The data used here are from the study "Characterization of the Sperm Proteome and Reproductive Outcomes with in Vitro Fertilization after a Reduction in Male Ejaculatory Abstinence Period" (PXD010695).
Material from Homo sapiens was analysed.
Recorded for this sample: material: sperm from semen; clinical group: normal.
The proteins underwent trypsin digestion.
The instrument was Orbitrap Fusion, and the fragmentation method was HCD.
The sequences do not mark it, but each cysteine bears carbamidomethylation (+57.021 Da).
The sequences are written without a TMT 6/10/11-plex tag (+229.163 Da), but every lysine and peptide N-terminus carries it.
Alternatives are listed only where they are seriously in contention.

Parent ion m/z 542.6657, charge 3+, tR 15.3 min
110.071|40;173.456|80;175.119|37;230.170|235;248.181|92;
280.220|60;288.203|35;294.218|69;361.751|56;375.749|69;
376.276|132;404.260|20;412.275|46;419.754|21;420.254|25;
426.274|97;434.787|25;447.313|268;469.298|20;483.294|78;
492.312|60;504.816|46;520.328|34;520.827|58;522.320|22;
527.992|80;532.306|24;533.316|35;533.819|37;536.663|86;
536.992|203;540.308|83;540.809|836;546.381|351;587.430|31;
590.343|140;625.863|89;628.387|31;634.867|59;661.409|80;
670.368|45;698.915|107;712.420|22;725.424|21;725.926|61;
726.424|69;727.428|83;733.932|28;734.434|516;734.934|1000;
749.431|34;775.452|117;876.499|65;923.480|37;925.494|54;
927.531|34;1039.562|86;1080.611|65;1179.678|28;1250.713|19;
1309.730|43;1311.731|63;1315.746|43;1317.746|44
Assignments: b5 2+ at 540.81 | y3 at 546.38 | y2 at 447.31 | tag ion at 230.17 | prec-NH3 3+ at 536.99 | b6 2+ at 590.34 | y1 at 376.28 | y5 at 775.45 | b3 2+ at 426.27 | b7 2+ at 625.86 | y7 at 1039.56 | prec-H2O 3+ at 536.66 | y4 at 661.41 | b4 2+ at 483.29 | b1 2+ at 294.22 | b2 2+ at 375.75 | y6 at 876.50 | b5 at 1080.61 | b1 at 587.43 | b6 at 1179.68 | b7 at 1250.71
Hits:
- KYTNDVAK, almost certain, 99%
Mods: only the fixed ones; Elemental formula: C65[13C]12H127N14[15N]3O20; Error: -0.3 ppm; Share of listed intensity explained: 48%; Backbone bonds with an ion: 7 of 7; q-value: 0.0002; Organism: Homo sapiens; Stretches of unproven order: none